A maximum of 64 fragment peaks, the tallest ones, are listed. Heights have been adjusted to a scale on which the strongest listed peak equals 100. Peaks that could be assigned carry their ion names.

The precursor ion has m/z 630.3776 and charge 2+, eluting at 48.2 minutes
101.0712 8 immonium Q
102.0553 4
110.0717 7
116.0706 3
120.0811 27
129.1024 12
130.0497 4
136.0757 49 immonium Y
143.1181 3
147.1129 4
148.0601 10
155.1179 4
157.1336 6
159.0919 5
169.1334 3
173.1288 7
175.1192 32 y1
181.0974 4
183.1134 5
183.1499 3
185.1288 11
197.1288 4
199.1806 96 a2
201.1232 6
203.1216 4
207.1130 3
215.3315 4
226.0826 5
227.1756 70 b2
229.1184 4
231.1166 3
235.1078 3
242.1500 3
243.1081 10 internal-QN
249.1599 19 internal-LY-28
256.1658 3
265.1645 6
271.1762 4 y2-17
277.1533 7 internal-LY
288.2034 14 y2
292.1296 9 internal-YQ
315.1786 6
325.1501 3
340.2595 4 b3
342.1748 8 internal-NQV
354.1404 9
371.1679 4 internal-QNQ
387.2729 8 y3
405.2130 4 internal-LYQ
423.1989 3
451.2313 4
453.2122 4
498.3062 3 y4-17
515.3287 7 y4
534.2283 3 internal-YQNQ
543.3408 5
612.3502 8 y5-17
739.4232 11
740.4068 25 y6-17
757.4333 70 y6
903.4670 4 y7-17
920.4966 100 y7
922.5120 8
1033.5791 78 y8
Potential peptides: {"LLLYQNQVLR": 0.99}
Mods: none; Monoisotopic mass: 1258.7398 Da; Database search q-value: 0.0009; Species: Mus musculus; Neutral mass: 1258.741 Da; Cleavage: one end was not made by the enzyme

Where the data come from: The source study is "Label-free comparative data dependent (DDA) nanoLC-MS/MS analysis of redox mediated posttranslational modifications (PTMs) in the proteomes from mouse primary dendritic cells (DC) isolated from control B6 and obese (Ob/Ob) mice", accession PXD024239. Species: Mus musculus. Protein digestion was performed with trypsin. The spectra were recorded on Q Exactive HF.